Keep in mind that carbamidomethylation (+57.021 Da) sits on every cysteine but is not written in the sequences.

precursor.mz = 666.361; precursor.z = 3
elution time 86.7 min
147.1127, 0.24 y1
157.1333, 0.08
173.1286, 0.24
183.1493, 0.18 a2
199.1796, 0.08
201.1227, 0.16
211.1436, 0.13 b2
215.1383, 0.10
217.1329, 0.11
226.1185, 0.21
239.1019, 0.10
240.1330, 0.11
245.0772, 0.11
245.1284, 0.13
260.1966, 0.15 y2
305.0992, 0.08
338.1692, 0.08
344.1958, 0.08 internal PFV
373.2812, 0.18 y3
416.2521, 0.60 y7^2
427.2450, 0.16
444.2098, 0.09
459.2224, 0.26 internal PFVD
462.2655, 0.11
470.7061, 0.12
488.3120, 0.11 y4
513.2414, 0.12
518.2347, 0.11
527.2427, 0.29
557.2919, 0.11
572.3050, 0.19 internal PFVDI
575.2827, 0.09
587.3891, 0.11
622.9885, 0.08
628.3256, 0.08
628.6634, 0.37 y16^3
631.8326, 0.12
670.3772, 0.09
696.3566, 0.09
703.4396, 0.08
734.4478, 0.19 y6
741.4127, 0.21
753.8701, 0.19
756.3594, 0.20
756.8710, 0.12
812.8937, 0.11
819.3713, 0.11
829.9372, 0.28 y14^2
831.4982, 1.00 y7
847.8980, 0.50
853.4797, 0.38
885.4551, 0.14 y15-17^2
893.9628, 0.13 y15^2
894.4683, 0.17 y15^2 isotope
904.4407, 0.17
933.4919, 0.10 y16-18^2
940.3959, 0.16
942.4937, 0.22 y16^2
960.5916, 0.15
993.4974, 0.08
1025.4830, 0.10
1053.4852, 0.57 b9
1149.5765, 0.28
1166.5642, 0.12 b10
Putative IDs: {"LPQFTIDSEIPFVDILK plus a sodium ion in place of a proton (+21.982 Da), site not determined": "fairly confident, 90%"}
Protein match: Serpin domain-containing protein (PSYICH_LOCUS8965, A0A9P0GFL0)
Protein positions: 286-302
Neutral mass: 1996.061 Da

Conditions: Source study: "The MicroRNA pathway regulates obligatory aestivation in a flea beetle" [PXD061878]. The sample was sourced from Psylliodes chrysocephalus. Recorded for this sample: material: whole body, adult females (pool of 4). Protease: trypsin. Instrument = Q Exactive; fragmentation = HCD.